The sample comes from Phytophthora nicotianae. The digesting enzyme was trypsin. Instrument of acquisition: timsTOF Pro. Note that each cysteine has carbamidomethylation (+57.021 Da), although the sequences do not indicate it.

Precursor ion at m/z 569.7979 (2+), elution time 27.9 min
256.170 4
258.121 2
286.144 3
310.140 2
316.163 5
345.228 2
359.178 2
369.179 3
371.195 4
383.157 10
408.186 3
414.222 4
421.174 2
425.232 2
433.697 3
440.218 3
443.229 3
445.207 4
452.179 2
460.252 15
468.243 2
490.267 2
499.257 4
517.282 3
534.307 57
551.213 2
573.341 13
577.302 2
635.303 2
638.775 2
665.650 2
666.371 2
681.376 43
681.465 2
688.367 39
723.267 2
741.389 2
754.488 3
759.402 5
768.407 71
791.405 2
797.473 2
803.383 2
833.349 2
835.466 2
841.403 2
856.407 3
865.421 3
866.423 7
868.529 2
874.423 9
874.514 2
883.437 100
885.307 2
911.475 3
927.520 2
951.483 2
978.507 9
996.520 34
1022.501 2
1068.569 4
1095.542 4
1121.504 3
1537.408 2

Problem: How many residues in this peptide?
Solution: It contains 10 residues.

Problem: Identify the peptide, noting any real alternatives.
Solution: AALDSFPVYR - near certain

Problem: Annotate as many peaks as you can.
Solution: 256.170 [b3], 371.195 [b4], 440.218 [b5-H2O], 517.282 [y4-NH3], 534.307 [y4], 681.376 [y5], 768.407 [y6], 865.421 [y7-H2O], 883.437 [y7], 978.507 [y8-H2O], 996.520 [y8]

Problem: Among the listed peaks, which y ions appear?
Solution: y4, y5, y6, y7 and y8.

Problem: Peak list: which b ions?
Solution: b3 and b4.

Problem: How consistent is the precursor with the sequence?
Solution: Error in ppm: -0.5 (calculated m/z 569.7982).

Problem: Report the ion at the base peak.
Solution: Peak at m/z 883.437, assigned y7: the last 7 residues (DSFPVYR), charge 1+.